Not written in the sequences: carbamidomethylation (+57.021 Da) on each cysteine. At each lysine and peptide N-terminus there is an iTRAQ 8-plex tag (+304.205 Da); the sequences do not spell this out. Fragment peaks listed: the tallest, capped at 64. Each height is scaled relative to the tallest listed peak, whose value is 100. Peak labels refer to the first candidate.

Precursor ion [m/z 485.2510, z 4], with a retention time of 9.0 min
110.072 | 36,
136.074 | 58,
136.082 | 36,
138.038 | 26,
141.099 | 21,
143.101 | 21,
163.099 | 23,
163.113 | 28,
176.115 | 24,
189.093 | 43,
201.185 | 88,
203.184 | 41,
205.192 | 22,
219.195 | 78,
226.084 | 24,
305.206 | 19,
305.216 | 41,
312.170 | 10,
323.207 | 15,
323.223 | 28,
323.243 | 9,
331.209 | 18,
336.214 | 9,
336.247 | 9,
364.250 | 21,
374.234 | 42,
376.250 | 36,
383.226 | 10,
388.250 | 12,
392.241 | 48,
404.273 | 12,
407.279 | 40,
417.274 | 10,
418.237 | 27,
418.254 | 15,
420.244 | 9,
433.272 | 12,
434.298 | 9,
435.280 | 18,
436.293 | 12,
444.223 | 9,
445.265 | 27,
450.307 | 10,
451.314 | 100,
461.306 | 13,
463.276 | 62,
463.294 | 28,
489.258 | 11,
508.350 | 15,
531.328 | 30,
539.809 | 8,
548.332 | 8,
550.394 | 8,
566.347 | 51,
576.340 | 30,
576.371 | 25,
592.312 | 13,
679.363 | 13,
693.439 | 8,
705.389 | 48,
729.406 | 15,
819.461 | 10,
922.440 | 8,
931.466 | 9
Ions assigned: 451.314 (y1 +K), 566.347 (y2 +D), 729.406 (y3 +Y), 931.466 (y5 +SD), 392.241 (b1 +S), 463.276 (b2 +A), 576.371 (b3 +I), 819.461 (b5 +EN), 434.298 (y1-NH3), 548.332 (y2-H2O), 445.265 (b2-H2O), 364.250 (a1), 435.280 (a2), 136.074 (imm(Y))
Proposed peptide: SAIENSTSDYDK
Probability: 99%
Modified residues: only the fixed ones | Theoretical neutral mass: 1936.9839 Da | Residues the ladder does not order: E4-N5, S6-T7, S8-D9

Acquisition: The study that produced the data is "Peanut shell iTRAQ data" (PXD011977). The sample analysed here came from Arachis hypogaea. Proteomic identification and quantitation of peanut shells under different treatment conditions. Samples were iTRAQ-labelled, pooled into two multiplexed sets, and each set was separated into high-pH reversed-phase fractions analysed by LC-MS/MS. Conditions of this sample: run type: fraction series; material: shell; extract: high-pH reversed-phase peptide fraction; itraq channels: mixed treatment conditions. Enzyme: trypsin. Measured on TripleTOF 5600.